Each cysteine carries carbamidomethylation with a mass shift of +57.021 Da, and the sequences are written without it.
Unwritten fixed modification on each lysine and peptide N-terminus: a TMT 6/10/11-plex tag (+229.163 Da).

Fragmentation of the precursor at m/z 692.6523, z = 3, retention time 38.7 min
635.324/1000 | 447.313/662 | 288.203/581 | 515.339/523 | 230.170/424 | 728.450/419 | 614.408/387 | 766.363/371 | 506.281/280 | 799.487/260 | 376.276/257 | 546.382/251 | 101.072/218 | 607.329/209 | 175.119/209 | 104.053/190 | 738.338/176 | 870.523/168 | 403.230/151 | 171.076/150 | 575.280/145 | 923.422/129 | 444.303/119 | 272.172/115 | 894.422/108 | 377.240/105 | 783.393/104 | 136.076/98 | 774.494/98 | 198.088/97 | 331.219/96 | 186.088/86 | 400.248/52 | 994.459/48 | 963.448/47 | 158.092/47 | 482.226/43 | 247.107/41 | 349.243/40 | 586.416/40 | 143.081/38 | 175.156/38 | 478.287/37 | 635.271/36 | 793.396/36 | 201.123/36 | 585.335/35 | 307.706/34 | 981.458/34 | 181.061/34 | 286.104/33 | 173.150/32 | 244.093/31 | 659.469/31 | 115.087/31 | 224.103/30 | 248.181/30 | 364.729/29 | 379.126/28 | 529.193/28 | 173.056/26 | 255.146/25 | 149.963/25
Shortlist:
1) FEEMQSTAGQYGDDLR (confidence 99%)
Modifications: only the fixed ones | Chemical formula: C85[13C]4H135N22[15N]O32S | Calculated mass: 2074.9469 Da | Mass error: -5.7 ppm | Explained intensity: 51% | Backbone bonds with an ion: 13 of 15 | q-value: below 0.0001 | Protein: Keratin 4 (krt4, F1QK60) | Residues: 309-324 | Organism: Danio rerio | Order not fixed by the main ion series: G9-Q10, G12-D13
Fragment ions: 101.072 = Imm-Q | 104.053 = Imm-M | 136.076 = Imm-Y | 158.092 = y(1)-NH3 | 173.056 = internal GD | 175.119 = y(1) | 186.088 = internal GQ | 230.170 = whole tag | 288.203 = y(2) | 349.243 = a(1) | 377.240 = b(1) | 403.230 = y(3) | 478.287 = a(2) | 506.281 = b(2) | 575.280 = y(5) | 607.329 = a(3) | 635.324 = b(3) | 738.338 = y(6) | 766.363 = b(4) | 894.422 = b(5) | 923.422 = y(8) | 963.448 = b(6)-H2O | 981.458 = b(6) | 994.459 = y(9)
Probable co-eluting peptide: TLAVNAAQDSTDLVAK, charge 3, m/z 692.39; its peaks: 376.276 = y(1) | 444.303 = b(2) | 447.313 = y(2) | 515.339 = b(3) | 546.382 = y(3) | 614.408 = b(4) | 659.469 = y(4) | 728.450 = b(5) | 774.494 = y(5) | 799.487 = b(6) | 870.523 = b(7)

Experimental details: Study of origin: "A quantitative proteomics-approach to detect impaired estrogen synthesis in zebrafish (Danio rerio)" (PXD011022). Sample: Danio rerio. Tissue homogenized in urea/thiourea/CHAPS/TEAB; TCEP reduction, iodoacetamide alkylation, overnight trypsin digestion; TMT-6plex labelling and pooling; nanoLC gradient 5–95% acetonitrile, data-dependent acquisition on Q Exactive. Recorded for this sample: material: testis; time: 21 days exposure. Proteolytic enzyme: trypsin. For these measurements the instrument was Q Exactive.